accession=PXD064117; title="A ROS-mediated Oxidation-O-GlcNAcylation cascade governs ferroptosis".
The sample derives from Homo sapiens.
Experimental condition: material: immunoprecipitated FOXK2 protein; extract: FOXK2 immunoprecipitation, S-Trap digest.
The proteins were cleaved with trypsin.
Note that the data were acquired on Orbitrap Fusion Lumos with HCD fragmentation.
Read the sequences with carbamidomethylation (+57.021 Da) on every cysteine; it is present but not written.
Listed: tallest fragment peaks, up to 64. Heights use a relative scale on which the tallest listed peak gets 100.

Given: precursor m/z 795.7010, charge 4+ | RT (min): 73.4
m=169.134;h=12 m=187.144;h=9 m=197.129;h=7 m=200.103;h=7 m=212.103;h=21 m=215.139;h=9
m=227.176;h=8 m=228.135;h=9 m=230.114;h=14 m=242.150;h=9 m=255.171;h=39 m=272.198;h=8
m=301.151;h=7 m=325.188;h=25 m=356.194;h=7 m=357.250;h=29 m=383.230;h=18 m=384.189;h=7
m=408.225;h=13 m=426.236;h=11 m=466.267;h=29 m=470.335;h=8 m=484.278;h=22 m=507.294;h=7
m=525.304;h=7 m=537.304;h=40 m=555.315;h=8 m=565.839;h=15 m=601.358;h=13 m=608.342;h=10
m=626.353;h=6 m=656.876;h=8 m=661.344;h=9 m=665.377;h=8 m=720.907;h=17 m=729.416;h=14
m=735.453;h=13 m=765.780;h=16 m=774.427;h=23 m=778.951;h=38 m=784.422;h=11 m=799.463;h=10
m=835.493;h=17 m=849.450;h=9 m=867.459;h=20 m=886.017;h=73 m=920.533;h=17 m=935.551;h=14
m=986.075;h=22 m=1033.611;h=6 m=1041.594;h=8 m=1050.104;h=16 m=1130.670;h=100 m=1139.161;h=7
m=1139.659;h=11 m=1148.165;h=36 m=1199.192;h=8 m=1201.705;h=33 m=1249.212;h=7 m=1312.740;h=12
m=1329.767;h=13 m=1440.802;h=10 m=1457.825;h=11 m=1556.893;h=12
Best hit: (+27.99)-IIQTAQTTPVQTVTIVQQAPLGQHQLPIK (prob. 90%)
PTMs: formylation on the N-terminus
Chemical formula: C142H239N39O43
Theoretical neutral mass: 3178.7714 Da
Precursor error: +1.1 ppm
Bonds covered: 22 of 28
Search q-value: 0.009
From protein: Forkhead box protein K2 (FOXK2, Q01167)
Location: 545-573
Taxon: Homo sapiens
Order not fixed by the main ion series: I1-I2, P9-V10, G22-Q23, H24-Q25, P27-K29
Annotated peaks: 357.250 is y3 | 470.335 is y4 | 735.453 is y6 | 920.533 is y8 | 1033.611 is y9 | 1130.670 is y10 | 565.839 is y10++ | 1201.705 is y11 | 601.358 is y11++ | 1329.767 is y12 | 1457.825 is y13 | 729.416 is y13++ | 1556.893 is y14 | 778.951 is y14++ | 835.493 is y15++ | 886.017 is y16++ | 935.551 is y17++ | 986.075 is y18++ | 1050.104 is y19++ | 1148.165 is y21++ | 765.780 is y21+++ | 799.463 is y22+++ | 1249.212 is y23++ | 255.171 is b2 | 383.230 is b3 | 484.278 is b4 | 555.315 is b5 | 784.422 is b7 | 1312.740 is y12-NH3 | 656.876 is y12-NH3++ | 1440.802 is y13-NH3 | 720.907 is y13-NH3++ | 1041.594 is y19-NH3++ | 1139.161 is y21-H2O++ | 1139.659 is y21-NH3++ | 466.267 is b4-H2O | 537.304 is b5-H2O | 867.459 is b8-H2O | 227.176 is a2 | 169.134 is int PV-CO | 187.144 is int TI-CO | 197.129 is int PV | 200.103 is int AQ | 212.103 is int QT-H2O | 215.139 is int TI | 228.135 is int VQ | 230.114 is int QT | 242.150 is int IQ | 301.151 is int QTA | 325.188 is int PVQ | 356.194 is int VQQ | 426.236 is int TPVQ | 525.304 is int PVQTV | 626.353 is int PVQTVT | 661.344 is int PLGQHQ